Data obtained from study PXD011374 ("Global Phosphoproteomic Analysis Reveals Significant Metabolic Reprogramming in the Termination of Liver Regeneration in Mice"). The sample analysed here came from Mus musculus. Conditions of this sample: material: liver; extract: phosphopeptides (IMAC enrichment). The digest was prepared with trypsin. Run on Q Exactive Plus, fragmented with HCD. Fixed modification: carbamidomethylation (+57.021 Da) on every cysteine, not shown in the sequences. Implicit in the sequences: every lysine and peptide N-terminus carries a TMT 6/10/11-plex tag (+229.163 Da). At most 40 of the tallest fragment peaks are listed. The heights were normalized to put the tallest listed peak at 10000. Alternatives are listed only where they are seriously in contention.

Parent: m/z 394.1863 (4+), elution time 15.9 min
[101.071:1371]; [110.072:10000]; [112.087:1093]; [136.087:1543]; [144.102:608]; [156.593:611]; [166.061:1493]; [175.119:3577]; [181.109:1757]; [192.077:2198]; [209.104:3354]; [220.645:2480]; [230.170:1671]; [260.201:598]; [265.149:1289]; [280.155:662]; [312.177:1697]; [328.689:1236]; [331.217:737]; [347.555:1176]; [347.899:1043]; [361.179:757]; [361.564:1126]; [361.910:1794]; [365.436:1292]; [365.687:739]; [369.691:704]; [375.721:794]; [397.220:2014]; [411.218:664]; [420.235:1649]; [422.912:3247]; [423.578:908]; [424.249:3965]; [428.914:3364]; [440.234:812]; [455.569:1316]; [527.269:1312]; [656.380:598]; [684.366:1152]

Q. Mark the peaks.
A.
m/z 175.119: y1
m/z 312.177: y2
m/z 156.593: y2²⁺
m/z 440.234: y3
m/z 527.269: y4
m/z 331.217: b1
m/z 684.366: b4-H3PO4
m/z 411.218: b5-H3PO4²⁺
m/z 369.691: precursor-H3PO4⁴⁺
m/z 101.071: imm Q
m/z 110.072: imm H
m/z 112.087: imm R-NH3
m/z 230.170: tag ion

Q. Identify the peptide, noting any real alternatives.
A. THS(+79.97)FHQSQHR (fairly high, 95%)

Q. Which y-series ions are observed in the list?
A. y1, y2, y3 and y4.

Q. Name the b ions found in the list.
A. b1.